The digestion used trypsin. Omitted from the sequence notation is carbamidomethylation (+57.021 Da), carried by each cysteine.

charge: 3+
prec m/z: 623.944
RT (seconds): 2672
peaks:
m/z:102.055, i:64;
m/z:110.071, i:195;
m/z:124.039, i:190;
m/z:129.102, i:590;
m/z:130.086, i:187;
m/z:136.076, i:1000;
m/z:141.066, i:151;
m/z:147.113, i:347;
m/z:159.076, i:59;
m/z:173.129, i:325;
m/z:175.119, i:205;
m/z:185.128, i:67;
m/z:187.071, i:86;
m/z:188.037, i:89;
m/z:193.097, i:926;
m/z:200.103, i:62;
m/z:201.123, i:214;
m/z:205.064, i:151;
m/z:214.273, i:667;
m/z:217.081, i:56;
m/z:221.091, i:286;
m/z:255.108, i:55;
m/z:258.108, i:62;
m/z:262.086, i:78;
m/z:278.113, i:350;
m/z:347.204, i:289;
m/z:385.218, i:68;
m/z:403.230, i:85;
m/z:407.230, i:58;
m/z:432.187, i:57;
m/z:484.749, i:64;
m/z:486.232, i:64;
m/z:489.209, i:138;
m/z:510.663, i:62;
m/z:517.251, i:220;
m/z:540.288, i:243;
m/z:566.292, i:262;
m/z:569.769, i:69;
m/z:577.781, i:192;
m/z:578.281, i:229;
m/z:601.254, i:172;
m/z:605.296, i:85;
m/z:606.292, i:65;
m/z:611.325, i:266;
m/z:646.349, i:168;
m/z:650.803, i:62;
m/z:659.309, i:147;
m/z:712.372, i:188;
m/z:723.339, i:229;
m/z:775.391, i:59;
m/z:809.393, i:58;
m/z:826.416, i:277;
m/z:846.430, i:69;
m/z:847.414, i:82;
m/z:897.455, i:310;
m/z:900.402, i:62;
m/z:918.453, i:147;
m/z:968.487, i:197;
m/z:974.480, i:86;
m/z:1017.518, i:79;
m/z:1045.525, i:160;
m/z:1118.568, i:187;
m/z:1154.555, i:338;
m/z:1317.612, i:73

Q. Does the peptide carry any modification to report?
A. Yes, report oxidation on M3.

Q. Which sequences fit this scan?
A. YGM(+15.99)GQYGEAANTAHQQK (very high, 99%)

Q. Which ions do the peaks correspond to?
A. 136.076 -> imm. Y | 193.097 -> a2 | 129.102 -> y1-H2O | 147.113 -> y1 | 1154.555 -> y11 | 897.455 -> y8 | 221.091 -> b2 | 826.416 -> y7 | 611.325 -> y5 | 540.288 -> y4 | 578.281 -> y11^2+ 13C | 723.339 -> y13^2+ | 968.487 -> y9 | 110.071 -> imm. H | 577.781 -> y11^2+ | 712.372 -> y6 | 130.086 -> y1-NH3 | 205.064 -> GM(+15.99) internal | 659.309 -> y12^2+ | 489.209 -> b5-CH4SO | 187.071 -> GE internal | 403.230 -> y3 | 262.086 -> GM(+15.99)G internal | 1317.612 -> y12 | 385.218 -> y3-H2O | 484.749 -> y9^2+ | 102.055 -> imm. E | 650.803 -> y12-NH3^2+ | 258.108 -> GEA internal | 159.076 -> GE-CO internal | 809.393 -> y7-NH3

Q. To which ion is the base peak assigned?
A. The m/z 136.076 peak is imm. Y, meaning the immonium ion of tyrosine.

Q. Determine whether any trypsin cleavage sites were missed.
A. Zero missed sites.

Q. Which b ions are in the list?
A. b2.

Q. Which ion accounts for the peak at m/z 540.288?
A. The peak at m/z 540.288 is assigned to y4, which represents the last 4 residues (HQQK), charge 1+.